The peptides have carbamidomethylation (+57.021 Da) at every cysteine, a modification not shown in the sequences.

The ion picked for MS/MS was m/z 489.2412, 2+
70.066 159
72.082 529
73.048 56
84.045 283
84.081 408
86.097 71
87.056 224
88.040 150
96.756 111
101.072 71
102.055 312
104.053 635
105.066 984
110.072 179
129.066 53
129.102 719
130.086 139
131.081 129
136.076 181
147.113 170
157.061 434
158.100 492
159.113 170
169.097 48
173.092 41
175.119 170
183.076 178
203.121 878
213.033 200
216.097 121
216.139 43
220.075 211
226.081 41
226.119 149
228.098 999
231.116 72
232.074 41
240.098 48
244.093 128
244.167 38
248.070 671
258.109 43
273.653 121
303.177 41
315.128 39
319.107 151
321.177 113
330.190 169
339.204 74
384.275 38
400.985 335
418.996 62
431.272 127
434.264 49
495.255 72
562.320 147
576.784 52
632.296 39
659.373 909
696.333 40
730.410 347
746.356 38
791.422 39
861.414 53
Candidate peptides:
  SCAPGALSSK (very high)
Precursor error: +3.1 ppm; Matched intensity: 34%; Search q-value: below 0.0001; From protein: Melanotransferrin (TRIADDRAFT_52263, B3RM77); Residues: 171-180; Residues whose order the peaks leave open: S1-C2, G5-A6
Peaks accounted for: 659.373: y(7) | 129.102: y(1)-18 | 248.070: b(2) | 84.081: K-17 immonium | 730.410: y(8) | 220.075: a(2) | 147.113: y(1) | 330.190: y(7)^2 | 70.066: P immonium | 319.107: b(3) | 226.119: internal APG | 562.320: y(6) | 130.086: y(1)-17 | 321.177: y(3) | 339.204: internal PGAL | 86.097: L/I immonium | 434.264: y(4)

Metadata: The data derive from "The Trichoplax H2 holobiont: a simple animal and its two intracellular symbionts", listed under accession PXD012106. The sample was sourced from Trichoplax sp. H2. FASP digestion of pooled Trichoplax (10 or 30 animals), 0.8-3 ug peptide, nanoLC 75 cm C18 column with 460 min gradient, Q Exactive Plus. The sample was digested using trypsin. Fragmented by HCD.